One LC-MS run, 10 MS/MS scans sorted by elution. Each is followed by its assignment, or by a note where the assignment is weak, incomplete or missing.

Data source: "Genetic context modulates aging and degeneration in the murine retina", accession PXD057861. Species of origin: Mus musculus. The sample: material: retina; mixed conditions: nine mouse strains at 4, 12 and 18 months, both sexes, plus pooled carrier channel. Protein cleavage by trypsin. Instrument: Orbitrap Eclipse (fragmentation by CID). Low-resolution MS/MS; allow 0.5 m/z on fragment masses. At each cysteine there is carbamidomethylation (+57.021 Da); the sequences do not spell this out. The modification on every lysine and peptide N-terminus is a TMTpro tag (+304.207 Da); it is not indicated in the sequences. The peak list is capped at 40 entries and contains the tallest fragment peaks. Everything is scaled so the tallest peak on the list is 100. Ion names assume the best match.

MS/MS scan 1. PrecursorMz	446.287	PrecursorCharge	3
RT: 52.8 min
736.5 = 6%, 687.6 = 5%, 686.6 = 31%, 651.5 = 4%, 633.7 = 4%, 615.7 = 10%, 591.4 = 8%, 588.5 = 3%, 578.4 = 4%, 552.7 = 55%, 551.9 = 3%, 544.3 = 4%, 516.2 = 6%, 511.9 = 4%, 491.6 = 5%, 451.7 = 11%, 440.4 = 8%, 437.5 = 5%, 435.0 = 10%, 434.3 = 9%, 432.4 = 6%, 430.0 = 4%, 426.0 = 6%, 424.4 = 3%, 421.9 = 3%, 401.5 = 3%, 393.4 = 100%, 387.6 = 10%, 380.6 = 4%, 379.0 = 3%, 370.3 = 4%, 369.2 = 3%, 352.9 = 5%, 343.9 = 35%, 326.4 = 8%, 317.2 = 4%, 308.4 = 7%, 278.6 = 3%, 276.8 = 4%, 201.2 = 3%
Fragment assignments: 393.4 b6++, 552.7 y2+, 343.9 b5++, 686.6 b5+, 451.7 y1+, 615.7 b4+, 435.0 b7-H2O++, 687.6 b5+ isotope, 633.7 y3-H2O+
First choice: PAAAAVTK (99%)

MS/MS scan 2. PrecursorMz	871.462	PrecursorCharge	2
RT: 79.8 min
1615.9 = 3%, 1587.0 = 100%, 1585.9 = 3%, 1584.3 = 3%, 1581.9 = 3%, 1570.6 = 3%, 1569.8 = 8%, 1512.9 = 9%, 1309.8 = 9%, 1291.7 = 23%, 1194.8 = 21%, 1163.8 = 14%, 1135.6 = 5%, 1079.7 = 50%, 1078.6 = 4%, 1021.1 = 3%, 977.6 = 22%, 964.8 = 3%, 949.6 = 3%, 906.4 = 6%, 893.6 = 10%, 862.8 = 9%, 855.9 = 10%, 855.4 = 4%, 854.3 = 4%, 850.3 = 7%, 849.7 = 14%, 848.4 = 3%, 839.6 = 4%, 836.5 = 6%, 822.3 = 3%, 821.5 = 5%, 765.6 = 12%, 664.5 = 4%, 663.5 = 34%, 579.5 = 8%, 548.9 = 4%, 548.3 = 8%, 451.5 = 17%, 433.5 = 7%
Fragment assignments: 1079.7 y6+, 663.5 b3+, 1291.7 b8+, 977.6 b6+, 1194.8 y7+, 451.5 y1+, 1163.8 b7+, 849.7 b4+, 765.6 y3+, 893.6 y5+, 862.8 prec-H2O++, 1309.8 y8+, 579.5 y2+, 548.3 b2+, 836.5 y4+, 906.4 b5+, 1135.6 a7+, 821.5 a4+, 664.5 b3+ isotope, 949.6 a6+
First choice: QDDWGAWQK (99%)

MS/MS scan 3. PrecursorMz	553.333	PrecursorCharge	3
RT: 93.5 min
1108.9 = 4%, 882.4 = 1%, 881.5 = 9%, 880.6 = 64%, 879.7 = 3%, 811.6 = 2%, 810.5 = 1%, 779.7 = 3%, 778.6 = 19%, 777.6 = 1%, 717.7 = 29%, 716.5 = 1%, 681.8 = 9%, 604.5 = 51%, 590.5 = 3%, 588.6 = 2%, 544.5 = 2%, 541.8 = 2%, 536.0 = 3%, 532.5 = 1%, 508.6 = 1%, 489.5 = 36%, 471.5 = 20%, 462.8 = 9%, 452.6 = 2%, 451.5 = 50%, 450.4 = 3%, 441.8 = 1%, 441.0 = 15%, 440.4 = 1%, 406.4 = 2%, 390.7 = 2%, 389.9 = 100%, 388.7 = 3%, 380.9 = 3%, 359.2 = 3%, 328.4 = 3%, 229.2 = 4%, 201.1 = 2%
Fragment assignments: 389.9 y4++, 880.6 b5+, 604.5 b8++, 451.5 y1+, 489.5 b2+ or b6++, 717.7 b4+, 471.5 b2-H2O+ or y5++, 778.6 y4+, 441.0 b5++, 462.8 y5-NH3++ or y5-H2O++, 881.5 b5+ isotope, 1108.9 b7+, 380.9 y4-H2O++, 536.0 y6++, 359.2 b4++, 779.7 y4+ isotope, 452.6 y1+ isotope, 588.6 b3+
First choice: LAVEYPMVK (99%)

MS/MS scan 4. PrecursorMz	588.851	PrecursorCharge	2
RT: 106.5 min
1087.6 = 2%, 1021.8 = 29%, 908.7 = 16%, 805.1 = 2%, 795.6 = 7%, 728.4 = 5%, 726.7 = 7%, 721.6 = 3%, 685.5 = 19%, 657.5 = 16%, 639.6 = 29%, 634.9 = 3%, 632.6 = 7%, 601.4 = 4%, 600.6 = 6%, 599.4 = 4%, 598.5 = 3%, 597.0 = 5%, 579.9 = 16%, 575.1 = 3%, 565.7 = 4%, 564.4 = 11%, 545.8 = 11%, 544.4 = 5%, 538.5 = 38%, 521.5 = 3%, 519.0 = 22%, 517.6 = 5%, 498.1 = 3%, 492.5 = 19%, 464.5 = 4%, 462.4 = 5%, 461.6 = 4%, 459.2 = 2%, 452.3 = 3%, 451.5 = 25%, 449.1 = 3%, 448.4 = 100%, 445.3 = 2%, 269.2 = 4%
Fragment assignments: 1021.8 b6+, 908.7 b5+, 579.9 prec-H2O++, 632.6 b3+, 795.6 b4+, 517.6 b2+, 269.2 y2+
First choice: VIDYILH (95%)

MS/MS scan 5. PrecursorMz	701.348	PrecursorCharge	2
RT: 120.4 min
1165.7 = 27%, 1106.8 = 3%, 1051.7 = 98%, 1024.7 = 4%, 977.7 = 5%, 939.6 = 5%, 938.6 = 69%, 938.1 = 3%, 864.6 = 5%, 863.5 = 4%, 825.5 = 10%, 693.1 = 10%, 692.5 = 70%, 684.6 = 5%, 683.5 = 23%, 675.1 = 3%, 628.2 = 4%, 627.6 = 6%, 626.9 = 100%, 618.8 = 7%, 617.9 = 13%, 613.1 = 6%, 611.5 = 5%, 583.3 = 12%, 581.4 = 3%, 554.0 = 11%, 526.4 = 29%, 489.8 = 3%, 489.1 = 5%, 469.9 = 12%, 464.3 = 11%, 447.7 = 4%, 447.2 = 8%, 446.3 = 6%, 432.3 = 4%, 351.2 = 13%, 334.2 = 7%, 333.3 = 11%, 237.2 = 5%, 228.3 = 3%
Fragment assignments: 1051.7 b6+, 938.6 b5+, 1165.7 b7+, 351.2 y3+, 464.3 y4+, 825.5 b4+, 447.2 y4-NH3+, 446.3 y4-H2O+, 939.6 b5+ isotope, 237.2 y2+, 581.4 b2+
First choice: FEEDIINSM (99%)

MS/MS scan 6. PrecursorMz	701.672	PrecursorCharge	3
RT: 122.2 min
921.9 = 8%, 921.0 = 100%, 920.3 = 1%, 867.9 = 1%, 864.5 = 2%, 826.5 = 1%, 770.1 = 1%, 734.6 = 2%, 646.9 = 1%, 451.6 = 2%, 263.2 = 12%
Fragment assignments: 921.0 b13++, 263.2 y2+
First choice: AYEDAAEEFHPYIPF (90%)

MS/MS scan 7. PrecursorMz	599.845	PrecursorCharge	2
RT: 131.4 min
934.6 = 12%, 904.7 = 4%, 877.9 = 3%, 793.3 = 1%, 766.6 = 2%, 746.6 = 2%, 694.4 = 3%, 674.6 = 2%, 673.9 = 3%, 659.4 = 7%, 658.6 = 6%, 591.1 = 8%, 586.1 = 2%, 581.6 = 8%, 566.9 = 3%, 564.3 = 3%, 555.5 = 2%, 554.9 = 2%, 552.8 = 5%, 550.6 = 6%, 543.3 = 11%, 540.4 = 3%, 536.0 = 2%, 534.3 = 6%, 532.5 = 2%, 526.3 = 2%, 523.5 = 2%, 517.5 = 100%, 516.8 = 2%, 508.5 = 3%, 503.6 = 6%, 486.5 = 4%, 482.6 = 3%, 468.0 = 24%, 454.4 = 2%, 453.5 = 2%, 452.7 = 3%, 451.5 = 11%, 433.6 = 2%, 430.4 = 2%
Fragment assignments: 934.6 b6+, 591.1 prec-H2O++, 540.4 y5+, 746.6 b4+, 766.6 y7+
First choice: QLLSMGVF (65%)

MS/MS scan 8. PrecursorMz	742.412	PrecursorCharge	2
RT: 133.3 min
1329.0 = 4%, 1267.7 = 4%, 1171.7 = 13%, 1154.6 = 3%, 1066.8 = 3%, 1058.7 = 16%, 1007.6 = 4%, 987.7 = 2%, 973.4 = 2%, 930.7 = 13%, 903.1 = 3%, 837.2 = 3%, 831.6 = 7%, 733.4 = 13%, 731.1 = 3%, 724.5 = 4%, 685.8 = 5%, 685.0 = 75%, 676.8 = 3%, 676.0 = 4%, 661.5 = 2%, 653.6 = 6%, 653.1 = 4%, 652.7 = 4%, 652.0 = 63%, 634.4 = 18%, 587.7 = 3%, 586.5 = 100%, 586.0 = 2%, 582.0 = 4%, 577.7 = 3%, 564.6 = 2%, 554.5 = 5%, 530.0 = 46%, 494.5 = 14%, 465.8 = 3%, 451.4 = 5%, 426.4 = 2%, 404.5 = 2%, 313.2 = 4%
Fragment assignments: 1058.7 b8+, 1171.7 b9+, 930.7 b6+, 733.4 prec-H2O++, 831.6 b5+, 554.5 y5+, 724.5 y7+, 313.2 y2+, 426.4 y3+, 987.7 b7+, 404.5 b1+
First choice: VLNEAVGALMY (90%)

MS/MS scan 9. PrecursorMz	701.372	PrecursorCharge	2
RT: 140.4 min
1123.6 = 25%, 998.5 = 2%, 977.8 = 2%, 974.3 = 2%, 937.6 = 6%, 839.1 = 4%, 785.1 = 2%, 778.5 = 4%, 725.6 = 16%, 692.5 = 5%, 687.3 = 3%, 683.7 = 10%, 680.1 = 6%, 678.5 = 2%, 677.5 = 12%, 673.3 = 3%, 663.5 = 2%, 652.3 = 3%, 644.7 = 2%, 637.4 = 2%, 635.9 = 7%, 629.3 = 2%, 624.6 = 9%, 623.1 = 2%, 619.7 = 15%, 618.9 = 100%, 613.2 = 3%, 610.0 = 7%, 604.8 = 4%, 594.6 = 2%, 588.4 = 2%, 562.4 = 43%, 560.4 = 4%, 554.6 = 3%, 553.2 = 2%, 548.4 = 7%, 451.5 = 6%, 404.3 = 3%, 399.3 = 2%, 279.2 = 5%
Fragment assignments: 562.4 y4-H2O+, 1123.6 b7+, 725.6 b4+, 677.5 y5+, 624.6 b3+, 937.6 b6+, 692.5 prec-H2O++, 279.2 y2+, 778.5 y6+, 404.3 b1+, 678.5 y5+ isotope
First choice: VGYTPDWIF (99%)

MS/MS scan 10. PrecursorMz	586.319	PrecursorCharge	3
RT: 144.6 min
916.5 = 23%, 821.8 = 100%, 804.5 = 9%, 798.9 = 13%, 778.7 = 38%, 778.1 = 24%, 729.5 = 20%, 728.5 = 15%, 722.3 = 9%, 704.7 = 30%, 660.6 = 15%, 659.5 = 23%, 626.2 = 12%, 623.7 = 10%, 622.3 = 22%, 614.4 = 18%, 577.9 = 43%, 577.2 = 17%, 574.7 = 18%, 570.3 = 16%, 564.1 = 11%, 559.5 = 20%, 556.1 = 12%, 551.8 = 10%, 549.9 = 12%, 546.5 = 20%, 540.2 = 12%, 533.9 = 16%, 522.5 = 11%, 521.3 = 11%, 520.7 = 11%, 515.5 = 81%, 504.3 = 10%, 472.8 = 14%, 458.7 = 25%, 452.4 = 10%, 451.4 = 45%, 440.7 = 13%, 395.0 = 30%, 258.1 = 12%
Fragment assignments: 821.8 b12++, 515.5 b6++, 704.7 b10++, 778.1 b11++, 659.5 b3+, 916.5 b5+, 546.5 b2+, 728.5 y7+
First choice: QIIEQLSSGFFSP (85%)